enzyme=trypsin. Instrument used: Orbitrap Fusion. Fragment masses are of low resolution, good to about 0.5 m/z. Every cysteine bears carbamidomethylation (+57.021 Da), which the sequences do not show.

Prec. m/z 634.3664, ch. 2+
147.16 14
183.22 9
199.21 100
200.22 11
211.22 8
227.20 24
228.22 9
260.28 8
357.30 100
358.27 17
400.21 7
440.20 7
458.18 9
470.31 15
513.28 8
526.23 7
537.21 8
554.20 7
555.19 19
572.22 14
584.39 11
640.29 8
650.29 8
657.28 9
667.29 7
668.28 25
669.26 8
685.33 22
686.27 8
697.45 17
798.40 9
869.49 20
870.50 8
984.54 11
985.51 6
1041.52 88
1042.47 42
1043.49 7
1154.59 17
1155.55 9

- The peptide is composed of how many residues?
  The peptide has 12 residues.

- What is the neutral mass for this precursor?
  1266.718 Da, where the mass equals 2 times (m/z − 1.00728).

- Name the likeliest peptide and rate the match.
  ILGDGDLNIPLK [0.99]

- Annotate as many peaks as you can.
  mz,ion
147.16,y1
199.21,a2
227.20,b2
260.28,y2
357.30,y3
358.27,y3 M+1
470.31,y4
554.20,b6-17
584.39,y5
667.29,b7-17
697.45,y6
798.40,b8
869.49,y8
870.50,y8 M+1
984.54,y9
985.51,y9 M+1
1041.52,y10
1042.47,y10 M+1
1154.59,y11
1155.55,y11 M+1

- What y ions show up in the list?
  y1, y2, y3, y4, y5, y6, y8, y9, y10 and y11.

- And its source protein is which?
  Large ribosomal subunit protein uL15 (rplO, Q110C4), residues 112 to 123.

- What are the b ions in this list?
  b2 and b8.

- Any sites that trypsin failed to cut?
  No site was missed.